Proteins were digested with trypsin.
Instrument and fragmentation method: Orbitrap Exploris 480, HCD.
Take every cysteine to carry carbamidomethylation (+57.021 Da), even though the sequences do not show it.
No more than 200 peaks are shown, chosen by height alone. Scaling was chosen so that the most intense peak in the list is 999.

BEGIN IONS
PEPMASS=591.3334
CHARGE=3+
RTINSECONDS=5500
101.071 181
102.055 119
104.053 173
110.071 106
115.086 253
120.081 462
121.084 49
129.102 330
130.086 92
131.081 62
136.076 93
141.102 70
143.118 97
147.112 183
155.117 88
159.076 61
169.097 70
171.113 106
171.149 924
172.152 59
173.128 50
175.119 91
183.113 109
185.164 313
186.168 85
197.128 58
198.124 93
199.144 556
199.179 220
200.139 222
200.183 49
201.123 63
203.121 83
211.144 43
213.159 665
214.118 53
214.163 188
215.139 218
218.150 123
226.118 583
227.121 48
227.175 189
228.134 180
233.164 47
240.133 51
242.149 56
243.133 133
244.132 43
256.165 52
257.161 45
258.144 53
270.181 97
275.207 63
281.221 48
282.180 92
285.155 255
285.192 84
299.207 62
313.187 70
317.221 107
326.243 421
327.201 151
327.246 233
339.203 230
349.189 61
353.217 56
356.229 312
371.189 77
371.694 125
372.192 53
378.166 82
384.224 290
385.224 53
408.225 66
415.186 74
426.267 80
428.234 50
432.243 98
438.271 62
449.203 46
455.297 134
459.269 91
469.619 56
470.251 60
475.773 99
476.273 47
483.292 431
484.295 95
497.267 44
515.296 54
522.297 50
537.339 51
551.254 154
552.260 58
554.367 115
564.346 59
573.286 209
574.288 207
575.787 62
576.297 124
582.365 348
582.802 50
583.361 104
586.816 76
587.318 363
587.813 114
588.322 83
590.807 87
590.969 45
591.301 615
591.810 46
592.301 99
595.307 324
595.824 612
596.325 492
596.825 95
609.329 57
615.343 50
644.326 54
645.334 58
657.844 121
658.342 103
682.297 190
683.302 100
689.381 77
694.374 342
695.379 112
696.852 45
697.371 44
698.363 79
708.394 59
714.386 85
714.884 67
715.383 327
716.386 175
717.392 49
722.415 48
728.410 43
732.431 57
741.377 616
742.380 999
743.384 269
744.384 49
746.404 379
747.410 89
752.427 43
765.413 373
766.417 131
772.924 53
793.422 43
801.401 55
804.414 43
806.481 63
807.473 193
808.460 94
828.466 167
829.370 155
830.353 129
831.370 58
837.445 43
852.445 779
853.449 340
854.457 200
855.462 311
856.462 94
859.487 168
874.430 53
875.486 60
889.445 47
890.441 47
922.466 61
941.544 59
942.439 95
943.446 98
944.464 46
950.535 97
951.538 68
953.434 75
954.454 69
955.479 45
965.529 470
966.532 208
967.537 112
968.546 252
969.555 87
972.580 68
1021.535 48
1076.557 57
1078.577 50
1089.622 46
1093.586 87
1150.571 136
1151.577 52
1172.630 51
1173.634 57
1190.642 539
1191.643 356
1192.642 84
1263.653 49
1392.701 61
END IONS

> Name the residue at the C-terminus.
That is lysine (K).

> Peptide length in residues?
A total of 18 residues.

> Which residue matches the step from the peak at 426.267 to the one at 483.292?
The peaks are 57.025 apart, matching glycine (G) with residue mass 57.021.

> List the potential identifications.
VVAGVGVPQLSAVYDVAK [almost certain]

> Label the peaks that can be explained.
171.149 a2; 852.445 y8; 595.824 y11^2; 199.144 b2; 1190.642 y11; 596.325 y11^2+i; 965.529 y9; 483.292 b6; 765.413 y7; 1191.643 y11+i; 582.365 b7; 694.374 y6; 853.449 y8+i; 129.102 y1-18; 595.307 y5; 285.155 internal AGVG; 339.203 internal PQL; 200.139 y2-18; 966.532 y9+i; 854.457 y8+2i; 807.473 b9; 147.112 y1; 101.071 imm(Q); 228.134 internal VAG; 327.201 b4; 455.297 a6; 766.417 y7+i; 218.150 y2; 554.367 a7; 695.379 y6+i; 967.537 y9+2i; 317.221 y3; 432.243 y4; 270.181 b3; 596.825 y11^2+2i; 484.295 b6+i; 136.076 imm(Y); 130.086 y1-17; 1093.586 y10; 1192.642 y11+2i; 378.166 internal VYD; 426.267 b5; 586.816 y11-18^2; 313.187 internal GVGV; 201.123 y2-17; 438.271 internal VPQL; 299.207 y3-18; 172.152 a2+i; 564.346 b7-18; 1173.634 y11-18+i; 1076.557 y10-17; 353.217 internal VGVP; 258.144 internal SAV; 214.118 internal GVG; 256.165 internal VGV; 240.133 internal SAV-18; 1172.630 y11-18; 449.203 internal AVYD; 497.267 internal PQLSA
Apparently also in the isolation window: IETGIIHVGDEVEILGLGEDKK (4+, m/z 591.82): 243.133 b2; 275.207 y2; 576.297 y5; 689.381 y6; 746.404 y7; 859.487 y8; 1263.653 b12; 1392.701 b13